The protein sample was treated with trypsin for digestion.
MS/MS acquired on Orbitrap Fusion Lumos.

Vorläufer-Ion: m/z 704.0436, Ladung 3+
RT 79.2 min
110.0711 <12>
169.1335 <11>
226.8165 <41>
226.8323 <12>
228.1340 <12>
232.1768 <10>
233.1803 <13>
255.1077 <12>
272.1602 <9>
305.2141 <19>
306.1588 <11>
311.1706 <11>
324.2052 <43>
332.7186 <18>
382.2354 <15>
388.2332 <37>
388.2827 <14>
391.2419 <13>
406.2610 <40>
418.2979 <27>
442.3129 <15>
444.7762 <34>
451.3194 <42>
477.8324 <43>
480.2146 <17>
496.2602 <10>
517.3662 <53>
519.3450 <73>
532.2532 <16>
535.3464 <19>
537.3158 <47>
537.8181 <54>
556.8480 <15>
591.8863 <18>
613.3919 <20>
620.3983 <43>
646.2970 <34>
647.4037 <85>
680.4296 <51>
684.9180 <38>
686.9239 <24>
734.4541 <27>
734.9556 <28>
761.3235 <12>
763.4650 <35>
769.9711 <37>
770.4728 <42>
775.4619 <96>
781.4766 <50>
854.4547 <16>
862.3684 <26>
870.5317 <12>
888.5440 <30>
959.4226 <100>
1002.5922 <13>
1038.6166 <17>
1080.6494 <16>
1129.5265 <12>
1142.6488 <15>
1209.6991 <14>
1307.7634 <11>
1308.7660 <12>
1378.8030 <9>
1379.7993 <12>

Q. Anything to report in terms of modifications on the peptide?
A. Yes. Modification entry: a TMTpro tag on the N-terminus.

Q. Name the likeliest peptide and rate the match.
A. (+304.21)-LVYTVTGLPTDNPEMR [99%]

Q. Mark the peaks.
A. [(272.16, "internal TGL"), (305.21, "tag ion"), (306.16, "y2"), (418.30, "b1"), (480.21, "y8++"), (517.37, "b2"), (532.25, "y4"), (646.30, "y5"), (680.43, "b3"), (761.32, "y6"), (763.47, "b4-H2O"), (781.48, "b4"), (862.37, "y7"), (959.42, "y8"), (1038.62, "b7"), (1129.53, "y10")]
Probably mixed in: (+304.21)-TLQQLNASIAVEGLDAK(+304.21)K(+304.21) (4+, m/z 703.67): y1 451.32, b2 519.35, b3 647.40, b4 775.46, b5 888.54, b6 1002.59